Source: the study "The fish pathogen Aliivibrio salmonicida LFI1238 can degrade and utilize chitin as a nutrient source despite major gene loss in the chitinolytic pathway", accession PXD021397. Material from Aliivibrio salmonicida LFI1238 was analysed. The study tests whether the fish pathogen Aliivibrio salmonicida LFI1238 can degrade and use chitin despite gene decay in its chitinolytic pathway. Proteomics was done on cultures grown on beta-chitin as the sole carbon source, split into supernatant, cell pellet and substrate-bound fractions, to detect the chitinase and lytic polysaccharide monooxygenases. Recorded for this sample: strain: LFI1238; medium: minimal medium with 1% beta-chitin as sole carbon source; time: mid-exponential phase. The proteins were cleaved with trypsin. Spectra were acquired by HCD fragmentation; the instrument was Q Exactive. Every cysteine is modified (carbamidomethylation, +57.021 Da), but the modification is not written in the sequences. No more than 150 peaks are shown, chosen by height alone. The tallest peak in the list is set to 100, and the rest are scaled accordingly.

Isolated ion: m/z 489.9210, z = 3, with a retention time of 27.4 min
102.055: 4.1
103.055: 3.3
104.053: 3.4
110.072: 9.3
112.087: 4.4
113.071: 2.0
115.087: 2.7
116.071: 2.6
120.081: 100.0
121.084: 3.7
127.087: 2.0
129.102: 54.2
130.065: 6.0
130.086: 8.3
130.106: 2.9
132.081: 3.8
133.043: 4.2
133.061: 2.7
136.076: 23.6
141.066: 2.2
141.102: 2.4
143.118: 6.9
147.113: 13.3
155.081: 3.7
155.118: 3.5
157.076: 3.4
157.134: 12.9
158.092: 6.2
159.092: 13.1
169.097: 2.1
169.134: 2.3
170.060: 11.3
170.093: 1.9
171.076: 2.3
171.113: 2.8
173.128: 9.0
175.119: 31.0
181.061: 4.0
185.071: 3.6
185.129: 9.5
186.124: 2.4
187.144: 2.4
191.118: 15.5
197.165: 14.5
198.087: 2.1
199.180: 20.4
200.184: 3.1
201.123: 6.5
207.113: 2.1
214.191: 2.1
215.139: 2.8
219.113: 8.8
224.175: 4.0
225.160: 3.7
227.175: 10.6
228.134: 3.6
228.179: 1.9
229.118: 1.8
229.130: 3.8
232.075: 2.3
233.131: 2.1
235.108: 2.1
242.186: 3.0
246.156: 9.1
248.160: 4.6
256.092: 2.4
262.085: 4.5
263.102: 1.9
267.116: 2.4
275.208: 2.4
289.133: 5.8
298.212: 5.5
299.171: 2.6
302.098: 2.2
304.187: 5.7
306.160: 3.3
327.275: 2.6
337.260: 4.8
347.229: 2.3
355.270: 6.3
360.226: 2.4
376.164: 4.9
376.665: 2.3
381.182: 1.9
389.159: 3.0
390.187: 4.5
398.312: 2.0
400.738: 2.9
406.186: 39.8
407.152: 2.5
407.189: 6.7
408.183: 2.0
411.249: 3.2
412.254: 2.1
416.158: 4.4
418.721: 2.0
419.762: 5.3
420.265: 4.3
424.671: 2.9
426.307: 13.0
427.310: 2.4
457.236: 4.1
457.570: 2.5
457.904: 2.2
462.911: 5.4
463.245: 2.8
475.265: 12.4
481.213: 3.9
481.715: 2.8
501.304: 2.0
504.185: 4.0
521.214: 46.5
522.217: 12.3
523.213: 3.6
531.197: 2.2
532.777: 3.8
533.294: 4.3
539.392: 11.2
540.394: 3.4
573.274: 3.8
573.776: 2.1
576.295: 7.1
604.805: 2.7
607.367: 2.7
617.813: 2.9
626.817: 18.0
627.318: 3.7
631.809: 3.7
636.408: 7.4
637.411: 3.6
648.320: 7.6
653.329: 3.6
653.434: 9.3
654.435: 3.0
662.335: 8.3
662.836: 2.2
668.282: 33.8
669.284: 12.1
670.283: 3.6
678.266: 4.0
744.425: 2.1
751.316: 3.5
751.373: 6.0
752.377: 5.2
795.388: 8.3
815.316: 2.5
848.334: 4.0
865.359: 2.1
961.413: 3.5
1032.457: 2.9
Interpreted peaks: 175.119: y(1); 246.156: y(2); 406.186: y(3); 521.214: y(4); 668.282: y(5); 815.316: y(6); 242.186: b(2); 355.270: b(3); 426.307: b(4); 539.392: b(5); 653.434: b(6); 400.738: b(7)²⁺; 158.092: y(1)-NH3; 229.130: y(2)-NH3; 389.159: y(3)-NH3; 504.185: y(4)-NH3; 751.316: y(6)-CH4SO; 865.359: y(7)-CH4SO; 224.175: b(2)-H2O; 225.160: b(2)-NH3; 337.260: b(3)-H2O; 169.134: b(3)-H2O²⁺; 636.408: b(6)-NH3; 214.191: a(2); 327.275: a(3); 398.312: a(4); 157.134: int LA-CO; 185.129: int LA; 199.180: int LL-CO; 227.175: int LL; 228.134: int LN; 232.075: int CA; 235.108: int FD-CO; 262.085: int NM[+15.9949]; 263.102: int FD; 298.212: int LLA; 299.171: int ALN; 412.254: int LALN; 104.053: immonium M; 112.087: immonium R-NH3; 120.081: immonium F; 133.043: immonium C(cam); 121.084: immonium F M+1; 200.184: int LL-CO M+1; 228.179: int LL M+1; 407.189: y(3) M+1; 427.310: b(4) M+1; 522.217: y(4) M+1; 540.394: b(5) M+1; 637.411: b(6)-NH3 M+1; 654.435: b(6) M+1; 669.284: y(5) M+1; 670.283: y(5) M+2
Leading candidate: KLLALNM[+15.9949]FDCAR - 99%
Molecular formula: C63H106N18O18S2; Calculated monoisotopic mass: 1466.7374 Da; Explained intensity: 50%; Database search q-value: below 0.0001; Protein's organism: Aliivibrio salmonicida; Precursor neutral mass: 1466.741 Da